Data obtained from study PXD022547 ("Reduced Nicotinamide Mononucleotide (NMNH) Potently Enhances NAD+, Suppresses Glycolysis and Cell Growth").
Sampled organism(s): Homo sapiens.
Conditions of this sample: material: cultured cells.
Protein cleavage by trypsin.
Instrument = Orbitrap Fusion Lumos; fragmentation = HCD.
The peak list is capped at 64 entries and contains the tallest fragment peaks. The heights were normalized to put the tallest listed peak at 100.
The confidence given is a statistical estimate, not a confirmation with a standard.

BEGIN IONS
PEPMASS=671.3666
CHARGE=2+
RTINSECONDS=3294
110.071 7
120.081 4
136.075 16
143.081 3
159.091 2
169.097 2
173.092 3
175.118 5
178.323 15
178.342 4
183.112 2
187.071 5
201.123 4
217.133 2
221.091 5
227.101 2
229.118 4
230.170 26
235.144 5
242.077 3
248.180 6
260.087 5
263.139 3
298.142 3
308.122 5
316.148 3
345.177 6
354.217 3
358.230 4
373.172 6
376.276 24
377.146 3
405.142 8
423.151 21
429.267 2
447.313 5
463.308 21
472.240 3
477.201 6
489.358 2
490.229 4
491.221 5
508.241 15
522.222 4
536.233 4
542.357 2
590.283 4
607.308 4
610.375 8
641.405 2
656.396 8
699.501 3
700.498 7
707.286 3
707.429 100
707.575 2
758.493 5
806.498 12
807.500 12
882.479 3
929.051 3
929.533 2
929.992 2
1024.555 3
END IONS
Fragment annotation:
376.276: y1 +K(+229.16)
463.308: y2 +S
610.375: y3 +F
707.429: y4 +P
806.498: y5 +V
221.091: b2 +YG
308.122: b3 +S
423.151: b4 +D
536.233: b5 +I
405.142: b4-H2O
508.241: a5
201.123: int(DI-CO)
229.118: int(DI)
242.077: int(GSD-H2O)
260.087: int(GSD)
298.142: int(SDI-H2O)
316.148: int(SDI)
373.172: int(GSDI)
120.081: immonium F
136.075: immonium Y
230.170: whole tag
807.500: y5 13C
Proposed sequence: YGSDIVPFSK(+229.16)
Match confidence: near certain, 99%
Calculated monoisotopic mass: 1340.7179 Da
Precursor error: +0.6 ppm
Share of listed intensity explained: 64%
Protein match: X-ray repair cross-complementing protein 5 (XRCC5, P13010)
Residues whose order the peaks leave open: Y1-G2